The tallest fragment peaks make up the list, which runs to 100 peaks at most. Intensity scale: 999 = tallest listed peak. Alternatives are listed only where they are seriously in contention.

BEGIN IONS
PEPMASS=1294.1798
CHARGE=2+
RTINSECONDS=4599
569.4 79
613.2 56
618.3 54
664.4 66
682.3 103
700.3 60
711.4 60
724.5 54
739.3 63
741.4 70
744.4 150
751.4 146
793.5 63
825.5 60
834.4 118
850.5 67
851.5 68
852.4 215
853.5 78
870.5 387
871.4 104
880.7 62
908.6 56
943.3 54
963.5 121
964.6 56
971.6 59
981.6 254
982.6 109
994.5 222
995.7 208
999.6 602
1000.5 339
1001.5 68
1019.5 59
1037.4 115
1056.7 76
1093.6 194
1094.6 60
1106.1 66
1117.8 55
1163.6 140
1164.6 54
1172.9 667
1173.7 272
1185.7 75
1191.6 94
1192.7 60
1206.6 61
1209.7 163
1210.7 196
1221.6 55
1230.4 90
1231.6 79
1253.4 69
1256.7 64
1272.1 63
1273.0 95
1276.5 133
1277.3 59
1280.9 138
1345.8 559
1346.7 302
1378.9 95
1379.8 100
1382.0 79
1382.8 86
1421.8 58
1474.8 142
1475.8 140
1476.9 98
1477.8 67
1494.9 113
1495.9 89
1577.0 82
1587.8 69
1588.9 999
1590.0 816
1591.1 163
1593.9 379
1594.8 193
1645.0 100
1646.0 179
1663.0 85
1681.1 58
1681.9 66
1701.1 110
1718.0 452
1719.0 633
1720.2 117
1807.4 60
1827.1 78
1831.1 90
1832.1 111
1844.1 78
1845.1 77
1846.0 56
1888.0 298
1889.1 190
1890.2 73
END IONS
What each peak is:
- 744.4: y8
- 994.5: y10 +SY
- 1093.6: y11 +V
- 1206.6: y12 +I
- 1378.9: y14 +AT
- 1588.9: y16 +PL
- 1718.0: y17 +E
- 1831.1: y18 +I
- 1888.0: y19 +G
- 700.3: b6
- 870.5: b8 +GI
- 999.6: b9 +E
- 1209.7: b11 +PL
- 1494.9: b14 +ATI
- 1593.9: b15 +V
- 1681.1: b16 +S
- 1844.1: b17 +Y
- 1172.9: b23++
- 1474.8: y15-NH3
- 682.3: b6-H2O
- 852.4: b8-H2O
- 981.6: b9-H2O
- 1191.6: b11-H2O
- 1663.0: b16-H2O
- 1827.1: b17-NH3
- 971.6: a9
- 871.4: b8 isotope
- 1000.5: b9 isotope
- 1094.6: y11 isotope
- 1379.8: y14 isotope
- 1475.8: y15-NH3 isotope
- 1495.9: b14 isotope
- 1590.0: y16 isotope
- 1594.8: b15 isotope
- 1681.9: b16 isotope
- 1832.1: y18 isotope
- 1845.1: b17 isotope
- 1889.1: y19 isotope
Putative peptide: EKAEELGIEPLATIVSYGTAGVDPK, confident, 99%
Modifications: none
Molecular formula: C115H187N27O40
Monoisotopic mass: 2586.3429 Da
Cleavages seen: 11 of 24
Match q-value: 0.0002
Taxon: Clostridioides difficile
Stretches of unproven order: E1-L6, P10-L11, A12-T13, G18-D23, P24-K25

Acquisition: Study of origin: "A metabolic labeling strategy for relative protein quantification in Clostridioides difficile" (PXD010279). The specimen is from Clostridioides difficile 630. Protease used: trypsin. Instrument: LTQ Orbitrap Velos (fragmentation by CID). Fragment tolerance: 0.5 m/z.